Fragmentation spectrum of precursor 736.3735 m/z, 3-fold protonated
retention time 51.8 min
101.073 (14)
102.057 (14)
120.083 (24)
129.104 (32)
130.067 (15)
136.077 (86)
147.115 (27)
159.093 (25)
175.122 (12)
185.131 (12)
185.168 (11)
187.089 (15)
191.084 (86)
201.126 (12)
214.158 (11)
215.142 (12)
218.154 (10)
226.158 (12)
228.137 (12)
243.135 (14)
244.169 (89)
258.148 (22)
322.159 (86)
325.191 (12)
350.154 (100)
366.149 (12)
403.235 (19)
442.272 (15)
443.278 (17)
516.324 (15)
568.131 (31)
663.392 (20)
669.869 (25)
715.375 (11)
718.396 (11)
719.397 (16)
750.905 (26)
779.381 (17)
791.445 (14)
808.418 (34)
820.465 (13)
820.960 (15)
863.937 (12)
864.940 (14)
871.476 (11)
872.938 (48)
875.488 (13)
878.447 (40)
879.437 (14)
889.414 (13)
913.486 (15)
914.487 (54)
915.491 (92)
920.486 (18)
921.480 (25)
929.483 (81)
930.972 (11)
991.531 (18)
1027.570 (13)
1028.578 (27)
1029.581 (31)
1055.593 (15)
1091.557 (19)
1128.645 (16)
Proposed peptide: YWLEDGSW[+15.9949]VAIRPSGTEPK
Est. probability: 0.70
Other candidates: none of these [0.30]
Neutral mass: 2206.099 Da
Ions assigned:
| m/z | ion |
|---|---|
| 102.057 | imm E |
| 129.104 | y1-H2O |
| 136.077 | imm Y |
| 147.115 | y1 |
| 159.093 | imm W |
| 185.131 | int AI |
| 215.142 | int LE-CO |
| 226.158 | y2-H2O |
| 243.135 | int LE |
| 244.169 | y2 |
| 322.159 | a2 |
| 350.154 | b2 |
| 669.869 | y12-H2O²⁺ |
| 715.375 | y7 |
| 750.905 | y14²⁺ |
| 808.418 | y15²⁺ |
| 863.937 | y16-H2O²⁺ |
| 871.476 | y8 |
| 872.938 | y16²⁺ |
| 920.486 | y17-H2O²⁺ |
| 929.483 | y17²⁺ |
| 1055.593 | y10 |

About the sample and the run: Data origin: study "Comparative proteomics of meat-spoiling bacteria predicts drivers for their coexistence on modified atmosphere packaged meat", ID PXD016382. Recorded for this sample: material: bacterial cells; medium: meat simulation medium; time: exponential growth phase. Digest: trypsin. Which instrument and fragmentation? Q Exactive HF-X and HCD.